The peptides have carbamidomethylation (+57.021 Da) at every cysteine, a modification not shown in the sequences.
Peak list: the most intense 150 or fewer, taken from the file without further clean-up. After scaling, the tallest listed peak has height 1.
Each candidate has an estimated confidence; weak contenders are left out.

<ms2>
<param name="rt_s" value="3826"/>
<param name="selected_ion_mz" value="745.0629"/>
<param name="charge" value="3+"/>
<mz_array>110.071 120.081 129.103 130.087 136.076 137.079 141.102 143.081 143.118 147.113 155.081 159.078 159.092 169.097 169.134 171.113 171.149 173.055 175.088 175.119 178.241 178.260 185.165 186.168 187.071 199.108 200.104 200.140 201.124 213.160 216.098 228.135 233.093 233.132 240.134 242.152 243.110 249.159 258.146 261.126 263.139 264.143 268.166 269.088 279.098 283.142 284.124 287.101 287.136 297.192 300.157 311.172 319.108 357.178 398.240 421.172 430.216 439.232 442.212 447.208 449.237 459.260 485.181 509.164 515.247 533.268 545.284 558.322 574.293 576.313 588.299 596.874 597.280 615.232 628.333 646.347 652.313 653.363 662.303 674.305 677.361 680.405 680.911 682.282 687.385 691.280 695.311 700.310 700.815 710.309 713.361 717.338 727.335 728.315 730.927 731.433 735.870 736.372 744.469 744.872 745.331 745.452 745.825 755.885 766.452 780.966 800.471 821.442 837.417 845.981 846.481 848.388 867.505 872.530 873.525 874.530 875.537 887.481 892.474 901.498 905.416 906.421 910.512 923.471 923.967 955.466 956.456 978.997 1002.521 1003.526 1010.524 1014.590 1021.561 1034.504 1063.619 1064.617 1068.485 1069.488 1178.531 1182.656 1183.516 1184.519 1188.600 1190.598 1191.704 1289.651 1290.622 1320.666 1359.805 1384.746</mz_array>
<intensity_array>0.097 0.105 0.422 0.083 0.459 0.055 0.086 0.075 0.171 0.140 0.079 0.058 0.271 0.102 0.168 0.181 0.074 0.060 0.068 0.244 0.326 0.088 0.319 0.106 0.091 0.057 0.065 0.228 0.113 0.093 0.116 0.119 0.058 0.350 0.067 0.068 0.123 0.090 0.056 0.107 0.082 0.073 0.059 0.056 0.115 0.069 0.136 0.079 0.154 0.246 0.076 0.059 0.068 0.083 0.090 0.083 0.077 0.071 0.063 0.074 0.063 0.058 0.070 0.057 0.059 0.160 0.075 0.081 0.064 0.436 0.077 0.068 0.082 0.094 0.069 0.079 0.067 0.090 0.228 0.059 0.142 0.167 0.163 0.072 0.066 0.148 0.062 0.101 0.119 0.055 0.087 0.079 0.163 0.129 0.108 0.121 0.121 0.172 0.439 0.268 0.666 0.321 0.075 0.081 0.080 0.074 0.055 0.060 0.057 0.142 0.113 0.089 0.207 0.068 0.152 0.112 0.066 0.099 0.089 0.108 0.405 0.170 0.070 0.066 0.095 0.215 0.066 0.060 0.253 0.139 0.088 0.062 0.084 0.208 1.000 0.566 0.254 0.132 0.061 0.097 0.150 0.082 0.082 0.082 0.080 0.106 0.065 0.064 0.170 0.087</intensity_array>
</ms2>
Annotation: 175.119 -> y1 +R, 439.232 -> y3 +TY, 653.363 -> y5 +TL, 766.452 -> y6 +L, 867.505 -> y7 +T, 1063.619 -> y9 +PV, 1191.704 -> y10 +K, 1359.805 -> y12 +PA, 680.405 -> y12 2+, 730.927 -> y13 2+ +T, 845.981 -> y15 2+ +MV, 173.055 -> b2 +GD, 287.101 -> b3 +N, 901.498 -> y16-NH3 2+, 269.088 -> b3-H2O, 297.192 -> internal PAK, 398.240 -> internal TPAK, 136.076 -> immonium Y, 137.079 -> immonium Y M+1, 680.911 -> y12 2+ M+1, 731.433 -> y13 2+ M+1, 846.481 -> y15 2+ M+1, 1064.617 -> y9 M+1
Top candidate: GDNQQMVTPAKPVTLTLTYR
ID confidence: 99%
Competing matches: none
PTMs: none; Formula: C97H161N27O31S; Calculated monoisotopic mass: 2232.1573 Da; Backbone bonds with an ion: 12 of 19; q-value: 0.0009; Precursor neutral mass: 2232.167 Da; Order not fixed by the main ion series: G1-D2, M6-V7, P9-A10, P12-V13, T16-L17, T18-Y19

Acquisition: Taxon: Moorella thermoacetica ATCC 39073. The sample: strain: ATCC 39073. Protease used: trypsin. How were the spectra acquired? On Orbitrap Fusion Lumos, using HCD.